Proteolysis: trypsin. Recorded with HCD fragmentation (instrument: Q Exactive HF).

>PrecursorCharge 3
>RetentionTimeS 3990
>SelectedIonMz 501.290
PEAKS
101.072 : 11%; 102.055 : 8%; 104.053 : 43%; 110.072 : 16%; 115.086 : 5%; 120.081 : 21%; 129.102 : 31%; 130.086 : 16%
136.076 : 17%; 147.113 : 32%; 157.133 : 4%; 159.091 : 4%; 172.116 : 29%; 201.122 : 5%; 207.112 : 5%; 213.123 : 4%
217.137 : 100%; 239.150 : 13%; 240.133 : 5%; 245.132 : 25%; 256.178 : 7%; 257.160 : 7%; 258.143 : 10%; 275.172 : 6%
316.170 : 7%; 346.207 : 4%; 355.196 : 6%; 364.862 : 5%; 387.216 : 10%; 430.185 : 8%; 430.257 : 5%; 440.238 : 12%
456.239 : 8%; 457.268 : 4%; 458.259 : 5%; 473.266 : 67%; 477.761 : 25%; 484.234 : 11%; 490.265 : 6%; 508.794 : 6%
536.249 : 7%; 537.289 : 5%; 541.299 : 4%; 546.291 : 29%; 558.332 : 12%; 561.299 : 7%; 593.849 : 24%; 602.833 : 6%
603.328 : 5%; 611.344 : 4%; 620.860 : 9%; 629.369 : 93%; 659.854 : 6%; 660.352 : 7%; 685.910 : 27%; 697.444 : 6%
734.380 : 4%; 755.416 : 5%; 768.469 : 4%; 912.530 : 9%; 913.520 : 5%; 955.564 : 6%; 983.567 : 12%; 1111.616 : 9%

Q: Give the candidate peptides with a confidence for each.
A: MLAAVSRVLAGSAQK
Reliability: confident, 99%

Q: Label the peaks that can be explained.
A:
101.072 imm. Q
104.053 imm. M
129.102 y1-H2O
130.086 y1-NH3
147.113 y1
217.137 a2
245.132 b2
256.178 internal-RV
257.160 y2-H2O
258.143 y2-NH3
275.172 y2
316.170 b3
346.207 y3
490.265 y5
508.794 y10 2+
558.332 y11 2+
561.299 y6
593.849 y12 2+
620.860 y13-NH3 2+
629.369 y13 2+
685.910 y14 2+
912.530 y9-NH3

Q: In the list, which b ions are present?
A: b2 and b3.